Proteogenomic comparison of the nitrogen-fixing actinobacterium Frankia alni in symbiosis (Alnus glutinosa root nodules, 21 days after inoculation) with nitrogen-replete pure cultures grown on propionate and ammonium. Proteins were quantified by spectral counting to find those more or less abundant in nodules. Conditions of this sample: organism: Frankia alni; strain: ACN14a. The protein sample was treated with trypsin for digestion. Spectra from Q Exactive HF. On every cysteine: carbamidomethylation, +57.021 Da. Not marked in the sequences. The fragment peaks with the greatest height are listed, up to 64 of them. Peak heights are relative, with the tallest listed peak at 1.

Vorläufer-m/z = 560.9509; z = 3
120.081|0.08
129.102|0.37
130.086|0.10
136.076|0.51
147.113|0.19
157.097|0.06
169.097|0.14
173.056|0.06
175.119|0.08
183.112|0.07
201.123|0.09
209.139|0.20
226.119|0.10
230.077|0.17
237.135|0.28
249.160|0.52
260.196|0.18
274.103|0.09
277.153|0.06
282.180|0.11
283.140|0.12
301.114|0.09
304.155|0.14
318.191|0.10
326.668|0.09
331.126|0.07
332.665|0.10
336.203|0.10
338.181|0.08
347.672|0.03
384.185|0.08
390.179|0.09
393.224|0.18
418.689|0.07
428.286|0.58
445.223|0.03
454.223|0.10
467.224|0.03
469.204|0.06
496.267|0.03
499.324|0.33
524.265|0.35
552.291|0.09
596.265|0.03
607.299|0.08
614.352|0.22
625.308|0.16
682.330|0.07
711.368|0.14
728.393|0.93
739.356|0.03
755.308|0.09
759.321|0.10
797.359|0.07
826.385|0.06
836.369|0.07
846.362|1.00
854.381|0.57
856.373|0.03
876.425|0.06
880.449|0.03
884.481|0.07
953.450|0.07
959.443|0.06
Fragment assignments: 147.113 y1, 260.196 y2, 428.286 y4, 499.324 y5, 614.352 y6, 728.393 y7, 884.481 y9, 237.135 b2, 336.203 b3, 393.224 b4, 524.265 b5, 625.308 b6, 682.330 b7, 797.359 b8, 854.381 b9, 953.450 b10, 129.102 y1-18, 130.086 y1-17, 711.368 y7-17, 318.191 b3-18, 607.299 b6-18, 304.155 b6-18(2+), 332.665 b7-18(2+), 390.179 b8-18(2+), 836.369 b9-18, 418.689 b9-18(2+), 209.139 a2, 496.267 a5, 826.385 a9, 157.097 internal-VG, 169.097 internal-AP, 173.056 internal-GD, 230.077 internal-ND, 274.103 internal-TGD, 282.180 internal-PAL, 301.114 internal-NDA, 331.126 internal-TGDG
Peptide candidates:
* HVVGMTGDGVNDAPALK | 0.99
Modified residues: none
Theoretical neutral mass: 1679.8301 Da
Mass error: +0.5 ppm
Neutral mass: 1679.831 Da
Stretches of unproven order: H1-V2, P14-A15